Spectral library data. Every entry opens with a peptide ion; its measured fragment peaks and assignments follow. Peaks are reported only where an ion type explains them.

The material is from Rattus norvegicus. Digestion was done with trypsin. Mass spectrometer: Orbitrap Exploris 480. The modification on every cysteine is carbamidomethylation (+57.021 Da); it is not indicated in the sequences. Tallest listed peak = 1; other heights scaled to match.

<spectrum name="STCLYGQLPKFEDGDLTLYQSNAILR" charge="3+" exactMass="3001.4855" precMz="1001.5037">
<masses>120.0806 133.0430 136.0756 161.0924 175.1188 186.0876 187.1439 189.0871 215.1395 226.1551 246.1265 274.1225 288.2031 292.1300 331.1068 349.1176 349.1503 401.2884 434.2074 437.1863 462.2014 462.2361 586.3682 597.2719 617.2939 625.2661 673.3990 801.4573 923.4307 964.5208 1077.6057 1178.6556 1189.6218 1291.7421 1463.7887 1578.8062 1707.8674 1854.9261 2080.0730 2541.3149</masses>
<heights>0.08 0.32 0.20 0.05 0.24 0.07 0.09 0.06 0.07 0.18 0.11 0.12 0.12 0.06 0.24 0.24 0.10 0.08 0.05 0.06 0.16 0.05 0.12 0.05 0.09 0.05 0.49 0.61 0.09 1.00 0.47 0.38 0.06 0.10 0.15 0.08 0.08 0.07 0.22 0.09</heights>
<assignment>"imm(F)" "imm(C(cam))" "imm(Y)" "a2" "y1" "int GQ" "int LT-CO" "b2" "int LT" "int PK" "int CL-CO" "int CL" "y2" "int YQ" "b3-H2O" "b3" "int YGQ" "y3" "a4" "int CLY" "b4" "int LYGQ" "y5" "a5" "int PKFED" "b5" "y6" "y7" "b8" "y8" "y9" "y10" "y21++" "y11" "y13" "y14" "y15" "y16" "y18" "y22"</assignment>
</spectrum>
Confidence: firm

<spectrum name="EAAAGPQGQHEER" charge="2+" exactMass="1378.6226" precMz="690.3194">
<masses>173.0923 175.1189 198.1245 201.0870 226.1188 272.1238 283.1397 304.1612 325.1513 382.1718 433.2041 433.6917 490.7303 519.2405 554.7615 570.2633 590.2810 681.3100 698.3169 755.3430 883.3929 980.4539 1037.4756 1108.5153 1179.5499</masses>
<heights>0.17 1.00 0.04 0.29 0.20 0.26 0.06 0.26 0.07 0.05 0.10 0.10 0.31 0.40 0.16 0.13 0.17 0.09 0.06 0.31 0.06 0.55 0.65 0.19 0.07</heights>
<assignment>"a2" "y1" "int PQ-CO" "b2" "int PQ" "b3" "int GPQ" "y2" "b4-H2O" "b5-H2O" "y3" "y7-NH3++" "y8++" "y9++" "y10++" "y4" "y11++" "parent-H2O++" "y5" "y6" "y7" "y8" "y9" "y10" "y11"</assignment>
</spectrum>
Confidence: firm

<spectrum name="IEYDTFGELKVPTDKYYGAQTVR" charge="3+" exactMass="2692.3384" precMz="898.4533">
<masses>120.0807 136.0757 175.1189 215.1390 217.0818 242.1863 243.1338 279.0973 300.1553 334.1395 380.1453 442.2289 631.3523 749.3894 794.4153 957.4783 1085.5740 1200.5984 1217.6057 1301.6530 1398.7012 1497.7684 1625.8636 1738.9502 1925.0132 2072.0771 2288.1538 2580.2676</masses>
<heights>0.11 0.28 0.11 0.48 0.04 0.07 0.48 0.06 0.04 0.07 0.06 0.07 0.20 0.05 0.29 0.27 0.04 0.07 0.06 0.04 1.00 0.17 0.04 0.06 0.14 0.10 0.08 0.06</heights>
<assignment>"imm(F)" "imm(Y)" "y1" "a2" "int DT" "int LK" "b2" "int YD" "int GEL" "int FGE" "int YDT" "int PTDK" "y6" "y13++" "y7" "y8" "y9" "y10" "y21-NH3++" "y11" "y12" "y13" "y14" "y15" "y17" "y18" "y20" "y22"</assignment>
</spectrum>
Confidence: firm

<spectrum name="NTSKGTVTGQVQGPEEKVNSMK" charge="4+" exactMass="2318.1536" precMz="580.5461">
<masses>129.1022 147.1128 188.1028 216.0980 278.1535 285.1547 287.1348 479.2290 560.2809 578.2979 589.2946 670.3545 673.3449 688.3644 706.3958 835.4357 1061.5315 1118.5516 1228.6002 1246.6096 1530.7593</masses>
<heights>1.00 0.53 0.12 0.17 0.20 0.08 0.13 0.10 0.23 0.09 0.12 0.10 0.24 0.09 0.09 0.09 0.25 0.66 0.22 0.17 0.12</heights>
<assignment>"y1-H2O" "y1" "a2" "b2" "y2" "int GQV" "int TGQ" "y4" "y5-H2O" "y5" "b6" "b7-H2O" "y12++" "b7" "y6" "y7" "y9" "y10" "y11-H2O" "y11" "y14"</assignment>
</spectrum>
Confidence: firm